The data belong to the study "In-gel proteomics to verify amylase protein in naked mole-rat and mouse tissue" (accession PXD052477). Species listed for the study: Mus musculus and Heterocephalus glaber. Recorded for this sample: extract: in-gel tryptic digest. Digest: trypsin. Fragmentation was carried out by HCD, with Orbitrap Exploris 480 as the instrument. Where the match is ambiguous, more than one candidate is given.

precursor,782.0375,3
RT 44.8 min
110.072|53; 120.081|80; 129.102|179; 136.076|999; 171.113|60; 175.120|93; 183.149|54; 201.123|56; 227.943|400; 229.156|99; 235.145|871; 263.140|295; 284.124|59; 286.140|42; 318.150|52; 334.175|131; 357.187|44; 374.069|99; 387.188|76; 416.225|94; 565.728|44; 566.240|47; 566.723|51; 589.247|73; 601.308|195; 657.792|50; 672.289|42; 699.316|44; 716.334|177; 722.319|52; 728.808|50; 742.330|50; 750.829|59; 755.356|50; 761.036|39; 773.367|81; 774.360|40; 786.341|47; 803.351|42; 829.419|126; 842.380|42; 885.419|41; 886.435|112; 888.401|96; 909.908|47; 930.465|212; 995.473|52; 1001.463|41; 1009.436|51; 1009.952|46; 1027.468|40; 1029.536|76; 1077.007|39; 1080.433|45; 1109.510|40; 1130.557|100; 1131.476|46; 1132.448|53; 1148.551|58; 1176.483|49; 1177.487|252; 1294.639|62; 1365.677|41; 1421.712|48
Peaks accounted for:
imm(H) 110.072
imm(F) 120.081
imm(Y) 136.076
y1+ 175.120
y5++ 387.188
y11++ 755.356
y5+ 773.367
y6+ 888.401
y7+ 1001.463
y8-H2O+ 1130.557
y8+ 1148.551
Putative peptide: KYDVDTLDM(+15.99)VFLDHW(+31.99)KDR, 0.35; else something unlisted, 0.65
Observed mass: 2343.091 Da